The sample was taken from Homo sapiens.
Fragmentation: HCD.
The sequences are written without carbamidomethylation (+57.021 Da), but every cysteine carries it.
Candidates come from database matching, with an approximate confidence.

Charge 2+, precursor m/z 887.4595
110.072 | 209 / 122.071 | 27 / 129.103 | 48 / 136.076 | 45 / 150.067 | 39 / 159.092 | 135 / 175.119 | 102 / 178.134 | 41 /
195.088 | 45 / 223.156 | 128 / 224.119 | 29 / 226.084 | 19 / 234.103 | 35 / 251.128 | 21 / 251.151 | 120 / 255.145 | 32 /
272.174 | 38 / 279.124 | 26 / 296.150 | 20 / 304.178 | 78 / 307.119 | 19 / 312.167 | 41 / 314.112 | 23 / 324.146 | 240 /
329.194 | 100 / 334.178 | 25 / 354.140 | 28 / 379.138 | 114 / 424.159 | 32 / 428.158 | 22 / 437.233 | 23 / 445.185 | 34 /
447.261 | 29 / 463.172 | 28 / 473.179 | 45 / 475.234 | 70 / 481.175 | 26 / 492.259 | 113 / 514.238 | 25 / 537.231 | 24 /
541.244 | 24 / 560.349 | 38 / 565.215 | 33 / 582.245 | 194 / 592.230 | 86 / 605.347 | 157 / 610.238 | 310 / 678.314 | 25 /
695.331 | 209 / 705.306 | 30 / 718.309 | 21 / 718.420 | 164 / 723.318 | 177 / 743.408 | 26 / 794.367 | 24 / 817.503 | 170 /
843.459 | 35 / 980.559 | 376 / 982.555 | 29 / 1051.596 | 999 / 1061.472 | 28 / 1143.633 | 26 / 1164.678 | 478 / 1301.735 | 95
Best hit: GGGDWHIAYVLLYGPR (confidence 99%)
Modified residues: none
Theoretical neutral mass: 1772.8998 Da
Precursor mass error: +2.6 ppm
Matched intensity: 83%
Source protein: Ubiquitin carboxyl-terminal hydrolase 14 (USP14, P54578)
Protein's organism: Homo sapiens
Ions assigned: 1051.596 (y9) | 1164.678 (y10) | 980.559 (y8) | 610.238 (b6) | 324.146 (int. WH) | 110.072 (imm. H) | 695.331 (a7) | 582.245 (a6) | 723.318 (b7) | 817.503 (y7) | 718.420 (y6) | 605.347 (y5) | 159.092 (imm. W) | 223.156 (int. HI-CO) | 251.151 (int. HI) | 492.259 (y4) | 175.119 (y1) | 329.194 (y3) | 1301.735 (y11) | 592.230 (b6-H2O) | 475.234 (y4-NH3) | 136.076 (imm. Y) | 473.179 (b5) | 312.167 (y3-NH3) | 272.174 (y2) | 445.185 (a5) | 255.145 (y2-NH3) | 705.306 (b7-H2O) | 447.261 (int. IAYV) | 334.178 (int. AYV) | 794.367 (b8) | 437.233 (int. WHI) | 296.150 (int. WH-CO)